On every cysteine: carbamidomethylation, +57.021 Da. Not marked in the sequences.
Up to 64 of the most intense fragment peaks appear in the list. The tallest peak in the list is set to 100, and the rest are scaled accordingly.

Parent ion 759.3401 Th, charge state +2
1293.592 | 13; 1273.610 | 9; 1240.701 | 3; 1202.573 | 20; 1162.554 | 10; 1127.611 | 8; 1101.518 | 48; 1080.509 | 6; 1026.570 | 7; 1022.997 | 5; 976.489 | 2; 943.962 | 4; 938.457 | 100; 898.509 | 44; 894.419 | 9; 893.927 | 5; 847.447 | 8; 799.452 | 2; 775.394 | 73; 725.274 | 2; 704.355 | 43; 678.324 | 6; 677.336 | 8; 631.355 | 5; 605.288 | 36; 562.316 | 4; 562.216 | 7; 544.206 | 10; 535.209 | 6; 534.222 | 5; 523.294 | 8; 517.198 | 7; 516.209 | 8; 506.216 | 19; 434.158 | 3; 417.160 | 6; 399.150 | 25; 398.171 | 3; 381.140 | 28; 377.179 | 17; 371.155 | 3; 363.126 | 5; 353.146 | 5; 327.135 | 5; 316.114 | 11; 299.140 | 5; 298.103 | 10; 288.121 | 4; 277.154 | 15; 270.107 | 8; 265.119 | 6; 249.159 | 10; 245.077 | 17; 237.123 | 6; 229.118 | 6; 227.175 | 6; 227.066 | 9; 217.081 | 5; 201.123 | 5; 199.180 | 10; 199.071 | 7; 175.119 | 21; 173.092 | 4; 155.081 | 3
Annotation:
175.12 y1
377.18 y3
506.22 y4
605.29 y5
704.36 y6
775.39 y7
938.46 y8
1101.52 y9
1202.57 y10
1273.61 y11
245.08 b2
316.11 b3
417.16 b4
227.07 b2-H2O
298.10 b3-H2O
399.15 b4-H2O
562.22 b5-H2O
725.27 b6-H2O
217.08 a2
288.12 a3
155.08 internal-AT-H2O
173.09 internal-AT
201.12 internal-VE-CO
229.12 internal-VE
237.12 internal-TY-CO
265.12 internal-TY
299.14 internal-YY-CO
327.14 internal-YY
398.17 internal-YYA
Likeliest peptide: EDATYYAVVESDR
Certainty: confident
Elemental formula: C65H96N16O26 | Calculated mass: 1516.6682 Da | Precursor mass error: -1.7 ppm | Explained intensity: 64% | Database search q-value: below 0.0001 | Protein match: Swiss Army Knife 2H phosphoesterase domain-containing protein (B9G79_08870, A0A1Z3N891) | Precursor neutral mass: 1516.666 Da | Stretches of unproven order: E1-D2, S11-D12
Probable second peptide in the scan: LYLTQPAVSQQIR (2+, m/z 758.93): b2 277.15, y5 631.36, y8 898.51, y9 1026.57, y10 1127.61, y11 1240.70

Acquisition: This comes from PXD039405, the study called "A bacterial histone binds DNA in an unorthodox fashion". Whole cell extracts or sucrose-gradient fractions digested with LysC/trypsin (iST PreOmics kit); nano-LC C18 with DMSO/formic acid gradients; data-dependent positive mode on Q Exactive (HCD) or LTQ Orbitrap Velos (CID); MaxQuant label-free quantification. Sample conditions: organism: Bdellovibrio bacteriovorus; material: cells; extract: whole cell extract; method: Q Exactive, HCD, 120 min gradient. Digestion: trypsin. The experiment used HCD for fragmentation.